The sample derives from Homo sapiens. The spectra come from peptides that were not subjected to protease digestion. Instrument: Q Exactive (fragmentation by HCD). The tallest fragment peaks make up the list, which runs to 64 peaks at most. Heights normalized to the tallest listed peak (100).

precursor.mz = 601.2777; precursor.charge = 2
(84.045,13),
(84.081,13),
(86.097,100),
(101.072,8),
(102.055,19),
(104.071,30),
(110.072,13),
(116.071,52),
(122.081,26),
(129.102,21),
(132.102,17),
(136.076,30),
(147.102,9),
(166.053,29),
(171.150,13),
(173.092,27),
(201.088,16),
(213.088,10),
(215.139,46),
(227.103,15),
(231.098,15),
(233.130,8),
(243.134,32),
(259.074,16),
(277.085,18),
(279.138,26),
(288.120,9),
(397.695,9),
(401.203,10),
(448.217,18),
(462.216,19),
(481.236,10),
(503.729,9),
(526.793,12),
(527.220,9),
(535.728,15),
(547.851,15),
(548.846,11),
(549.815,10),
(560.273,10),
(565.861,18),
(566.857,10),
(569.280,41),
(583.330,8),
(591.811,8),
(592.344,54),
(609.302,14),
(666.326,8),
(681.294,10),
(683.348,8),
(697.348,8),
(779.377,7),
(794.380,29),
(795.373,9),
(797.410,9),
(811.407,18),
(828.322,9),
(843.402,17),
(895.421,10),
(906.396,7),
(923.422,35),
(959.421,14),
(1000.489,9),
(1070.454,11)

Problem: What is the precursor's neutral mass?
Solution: 1200.541 Da, i.e. (m/z − 1.00728) × 2.

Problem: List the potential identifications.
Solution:
1) IETHQGQEM(+15.99)L (99%)

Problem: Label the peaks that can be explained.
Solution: imm(E-H2O) 84.045, imm(L/I) 86.097, imm(Q) 101.072, imm(E) 102.055, imm(H) 110.072, y1+ 132.102, a2+ 215.139, b2+ 243.134, y2+ 279.138, b7++ 397.695, b8++ 462.216, b4+ 481.236, b9-NH3++ 527.220, b9++ 535.728, precursor-CH4SO++ 569.280, b5+ 609.302, b6+ 666.326, b7+ 794.380, b8-NH3+ 906.396, b8+ 923.422, y8+ 959.421, b9+ 1070.454

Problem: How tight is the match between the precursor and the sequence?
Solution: Calculated m/z 601.2795 implies an error of -3.0 ppm.

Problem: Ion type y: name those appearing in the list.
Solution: y1, y2 and y8.